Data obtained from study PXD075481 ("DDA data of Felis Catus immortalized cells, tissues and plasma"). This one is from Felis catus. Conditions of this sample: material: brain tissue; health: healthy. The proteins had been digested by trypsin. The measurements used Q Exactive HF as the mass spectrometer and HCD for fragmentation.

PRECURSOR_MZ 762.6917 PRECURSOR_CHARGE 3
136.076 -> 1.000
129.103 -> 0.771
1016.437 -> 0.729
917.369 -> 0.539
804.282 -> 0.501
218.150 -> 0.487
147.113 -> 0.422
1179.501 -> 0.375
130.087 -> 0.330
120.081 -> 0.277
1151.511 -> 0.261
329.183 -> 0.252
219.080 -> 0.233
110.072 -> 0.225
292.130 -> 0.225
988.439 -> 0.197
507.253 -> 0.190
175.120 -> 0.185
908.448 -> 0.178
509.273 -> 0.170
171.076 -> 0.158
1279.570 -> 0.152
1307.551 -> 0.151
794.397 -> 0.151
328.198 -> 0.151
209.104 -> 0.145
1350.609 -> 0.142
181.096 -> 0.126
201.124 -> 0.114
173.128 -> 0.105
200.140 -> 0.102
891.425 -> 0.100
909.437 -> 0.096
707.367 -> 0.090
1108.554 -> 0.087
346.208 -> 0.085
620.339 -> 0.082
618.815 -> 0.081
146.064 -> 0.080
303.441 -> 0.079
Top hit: GVSGDREENSFSLNSSISSSAR
Match probability: 90%
Mods: none
Calculated monoisotopic mass: 2285.0520 Da
Share of listed intensity explained: 21%
Cleavages seen: 7 of 21
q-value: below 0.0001
Protein match: Microtubule-associated protein (MAP2, A0ABI7YUH5)
Residues: 1727-1748
Taxon: Felis catus
Residues the ladder does not order: G1-F11, S12-L13, S18-A21
Assignments: 120.08: immonium F, 129.10: a2, 175.12: y1, 507.25: y5, 620.34: y6, 707.37: y7, 794.40: y8, 891.43: y9-17, 908.45: y9, 1108.55: y11